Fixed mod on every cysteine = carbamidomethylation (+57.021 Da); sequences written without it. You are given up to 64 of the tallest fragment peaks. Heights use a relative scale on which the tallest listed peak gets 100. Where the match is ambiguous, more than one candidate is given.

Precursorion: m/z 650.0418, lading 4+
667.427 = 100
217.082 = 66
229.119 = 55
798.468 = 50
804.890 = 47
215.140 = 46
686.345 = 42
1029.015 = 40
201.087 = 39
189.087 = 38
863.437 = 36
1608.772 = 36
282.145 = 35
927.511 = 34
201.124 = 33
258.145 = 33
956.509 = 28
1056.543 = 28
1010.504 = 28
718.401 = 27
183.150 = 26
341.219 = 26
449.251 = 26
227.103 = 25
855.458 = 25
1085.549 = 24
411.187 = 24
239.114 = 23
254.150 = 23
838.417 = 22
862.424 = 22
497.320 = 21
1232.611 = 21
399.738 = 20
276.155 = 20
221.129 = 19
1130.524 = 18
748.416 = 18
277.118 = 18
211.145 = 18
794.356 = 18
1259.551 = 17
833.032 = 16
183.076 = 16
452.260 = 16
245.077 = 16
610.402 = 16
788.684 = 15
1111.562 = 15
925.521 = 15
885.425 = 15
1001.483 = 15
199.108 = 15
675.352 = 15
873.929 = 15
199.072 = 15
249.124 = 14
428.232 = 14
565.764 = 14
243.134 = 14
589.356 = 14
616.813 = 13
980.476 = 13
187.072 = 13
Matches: {"TDEEDTHAMSTFFETHESLLEK": 0.90}
Formula: C111H165N27O43S | Monoisotopic mass: 2596.1275 Da | Matched intensity: 23% | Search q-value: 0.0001 | Precursor neutral mass: 2596.138 Da
Ions assigned:
189.087  a2
199.072  b2-H2O
217.082  b2
258.145  y2-H2O
276.155  y2
428.232  y7++
589.356  y5
616.813  y10++
718.401  y6
794.356  y20+++
855.458  y7
885.425  y15++
956.509  y8
1085.549  y9
1232.611  y10
Another precursor seems to contribute: EAVELPLTHPEYYEEMGIRPPK (4+), giving b2 201.087, y3 341.219, y4 497.320, y5 610.402, y6 667.427, y7 798.468, y8 927.511, y13 1608.772

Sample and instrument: Protein cleavage by trypsin. How were the ions fragmented? By HCD.